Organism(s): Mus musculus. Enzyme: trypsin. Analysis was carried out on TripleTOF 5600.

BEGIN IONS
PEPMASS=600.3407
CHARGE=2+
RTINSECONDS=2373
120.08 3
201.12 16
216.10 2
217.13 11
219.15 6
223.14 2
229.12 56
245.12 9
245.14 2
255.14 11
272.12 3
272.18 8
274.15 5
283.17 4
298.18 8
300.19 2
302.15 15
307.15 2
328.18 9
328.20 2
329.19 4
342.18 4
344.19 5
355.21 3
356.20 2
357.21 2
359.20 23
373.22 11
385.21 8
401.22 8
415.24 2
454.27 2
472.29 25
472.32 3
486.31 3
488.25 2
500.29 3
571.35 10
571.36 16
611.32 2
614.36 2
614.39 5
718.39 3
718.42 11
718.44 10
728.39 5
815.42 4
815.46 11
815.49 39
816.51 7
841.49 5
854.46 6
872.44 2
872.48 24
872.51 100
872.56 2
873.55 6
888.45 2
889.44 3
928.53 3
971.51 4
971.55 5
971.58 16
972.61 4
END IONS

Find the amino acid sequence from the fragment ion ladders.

A precursor at m/z 600.3407 with charge 2+ means a neutral mass of 1198.667 Da.

y fragments, read from the C-terminus, starting with one water and one proton (19.018):
y? 359.20: +340.18 = a stretch that the mass alone does not identify
y? 472.29: +113.09 = L/I
y? 571.35: +99.06 = V
y? 718.42: +147.07 = F
y? 815.49: +97.07 = P
y? 872.51: +57.02 = G
Last y ion to whole peptide (MH+): 327.16 = a stretch that the mass alone does not identify

Take a proton (1.007) as the start and read the b series from the N-terminus:
b2 229.12: +228.11 = a gap that may be D + L/I, or E + V, or M + P (this step gives no order)
b? 385.21: +156.09 = a gap that may be R, or G + V (this step gives no order)
b? 728.39: +343.18 = a stretch that the mass alone does not identify
b? 841.49: +113.10 = L/I
b? 928.53: +87.04 = S
Between the last b ion and the whole peptide (MH+ - H2O): 253.13 = a stretch that the mass alone does not identify

b 229.12 plus y 872.51 differs from the neutral mass plus two protons by 99.05 = V

Putting the steps together: {228.11}VGPFVLS{253.13}. This is not a full sequence. Leu and Ile weigh the same, so both are written L.

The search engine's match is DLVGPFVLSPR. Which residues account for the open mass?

Gap 228.11 -> DL (228.111)
Gap 253.13 -> PR (253.154)
The peptide's calculated mass is 1198.671 Da.

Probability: 0.99
What each peak is: {"201.12": "a2", "229.12": "b2", "255.14": "y2-NH3", "298.18": "internal LSP", "300.19": "a3", "302.15": "internal GPF", "342.18": "y3-NH3", "344.19": "internal PFV", "359.20": "y3", "385.21": "b4", "401.22": "internal VGPF", "472.29": "y4", "571.35": "y5", "611.32": "b6-H2O", "718.42": "y6", "728.39": "b7", "815.49": "y7", "841.49": "b8", "872.51": "y8", "928.53": "b9", "971.55": "y9"}